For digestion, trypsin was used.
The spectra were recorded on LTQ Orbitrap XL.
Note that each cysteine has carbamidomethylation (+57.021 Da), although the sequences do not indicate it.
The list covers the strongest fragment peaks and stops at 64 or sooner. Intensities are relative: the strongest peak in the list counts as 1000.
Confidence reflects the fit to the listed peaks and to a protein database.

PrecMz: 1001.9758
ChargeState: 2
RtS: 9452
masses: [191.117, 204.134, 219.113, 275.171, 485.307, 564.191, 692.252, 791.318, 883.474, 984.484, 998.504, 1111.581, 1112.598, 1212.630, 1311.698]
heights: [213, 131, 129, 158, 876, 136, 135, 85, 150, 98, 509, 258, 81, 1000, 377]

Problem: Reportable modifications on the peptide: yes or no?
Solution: Negative.

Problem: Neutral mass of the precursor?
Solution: That works out to 2001.937 Da: (m/z − 1.00728) × 2.

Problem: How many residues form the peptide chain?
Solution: It contains 18 residues.

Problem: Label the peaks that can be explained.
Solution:
y(2)	204.134
y(3)	275.171
y(5)	485.307
y(8)	883.474
y(9)	998.504
y(10)	1111.581
y(11)	1212.630
y(12)	1311.698
b(2)	219.113
b(5)	564.191
b(6)	692.252
b(7)	791.318
a(2)	191.117

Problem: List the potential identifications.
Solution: AFDDDQVTIDFNHPLAGK, high, 99%